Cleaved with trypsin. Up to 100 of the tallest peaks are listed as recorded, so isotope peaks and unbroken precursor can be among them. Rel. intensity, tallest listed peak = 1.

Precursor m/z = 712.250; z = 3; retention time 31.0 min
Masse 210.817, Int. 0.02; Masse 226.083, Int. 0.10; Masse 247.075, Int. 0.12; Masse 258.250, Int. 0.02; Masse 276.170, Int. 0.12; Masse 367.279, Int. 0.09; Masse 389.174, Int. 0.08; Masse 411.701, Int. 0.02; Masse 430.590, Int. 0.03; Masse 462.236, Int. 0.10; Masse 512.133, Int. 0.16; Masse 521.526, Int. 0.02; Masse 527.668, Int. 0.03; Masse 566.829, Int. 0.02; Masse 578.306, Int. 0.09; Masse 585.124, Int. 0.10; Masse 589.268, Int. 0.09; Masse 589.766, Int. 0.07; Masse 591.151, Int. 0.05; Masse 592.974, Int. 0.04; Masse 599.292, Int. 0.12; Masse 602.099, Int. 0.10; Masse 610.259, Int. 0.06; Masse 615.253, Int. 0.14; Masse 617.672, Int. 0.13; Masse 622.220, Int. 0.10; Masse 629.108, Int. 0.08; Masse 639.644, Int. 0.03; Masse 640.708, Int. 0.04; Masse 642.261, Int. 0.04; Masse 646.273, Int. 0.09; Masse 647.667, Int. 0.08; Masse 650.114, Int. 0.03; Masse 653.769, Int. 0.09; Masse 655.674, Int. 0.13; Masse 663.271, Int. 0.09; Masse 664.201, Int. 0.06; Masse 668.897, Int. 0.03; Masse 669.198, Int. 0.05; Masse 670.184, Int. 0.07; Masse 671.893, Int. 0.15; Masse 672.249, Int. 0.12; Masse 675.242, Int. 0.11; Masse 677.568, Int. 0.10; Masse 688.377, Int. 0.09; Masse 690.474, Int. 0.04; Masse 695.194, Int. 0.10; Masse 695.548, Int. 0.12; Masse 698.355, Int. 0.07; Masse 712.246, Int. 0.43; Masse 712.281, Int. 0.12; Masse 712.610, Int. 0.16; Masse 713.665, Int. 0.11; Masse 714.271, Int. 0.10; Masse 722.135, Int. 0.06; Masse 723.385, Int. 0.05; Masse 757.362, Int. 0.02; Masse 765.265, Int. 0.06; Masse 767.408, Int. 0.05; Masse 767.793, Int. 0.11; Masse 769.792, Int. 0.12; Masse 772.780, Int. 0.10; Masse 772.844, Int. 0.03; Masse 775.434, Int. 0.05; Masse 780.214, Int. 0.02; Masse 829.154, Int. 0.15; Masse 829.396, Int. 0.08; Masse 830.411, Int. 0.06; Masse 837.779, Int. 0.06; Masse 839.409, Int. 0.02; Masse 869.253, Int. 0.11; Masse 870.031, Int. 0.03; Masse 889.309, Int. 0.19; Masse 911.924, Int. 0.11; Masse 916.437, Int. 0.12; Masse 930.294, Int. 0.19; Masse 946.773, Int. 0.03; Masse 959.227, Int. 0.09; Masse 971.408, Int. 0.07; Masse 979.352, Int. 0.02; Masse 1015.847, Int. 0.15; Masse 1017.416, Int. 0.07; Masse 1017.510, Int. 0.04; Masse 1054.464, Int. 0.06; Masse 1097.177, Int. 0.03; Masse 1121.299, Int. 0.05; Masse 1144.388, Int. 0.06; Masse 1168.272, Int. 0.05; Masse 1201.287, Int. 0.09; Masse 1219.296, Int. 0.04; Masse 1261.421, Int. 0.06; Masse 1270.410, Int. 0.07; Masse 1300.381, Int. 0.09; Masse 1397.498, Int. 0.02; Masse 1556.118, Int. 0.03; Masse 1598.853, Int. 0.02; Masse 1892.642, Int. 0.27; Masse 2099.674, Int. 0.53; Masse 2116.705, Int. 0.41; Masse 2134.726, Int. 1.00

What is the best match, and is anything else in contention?
1. NQDY(ph)Y(ph)DMESMVHADTR (very high, 99%)

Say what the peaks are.
b2-NH3 226.08 | y2 276.17 | y4 462.24 | y5 599.29 | y11++ 646.27 | y6 698.36 | y12++ 767.79 | y7 829.40 | y13++ 889.31 | y8 916.44 | b14++ 930.29 | b6 959.23 | b8-H2O 1201.29 | b8 1219.30 | y14 1892.64

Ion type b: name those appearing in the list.
b6, b8 and b14.

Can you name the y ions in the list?
y2, y4, y5, y6, y7, y8, y11, y12, y13 and y14.

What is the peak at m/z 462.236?
m/z 462.236 is y4: the last 4 residues (ADTR), charge 1+.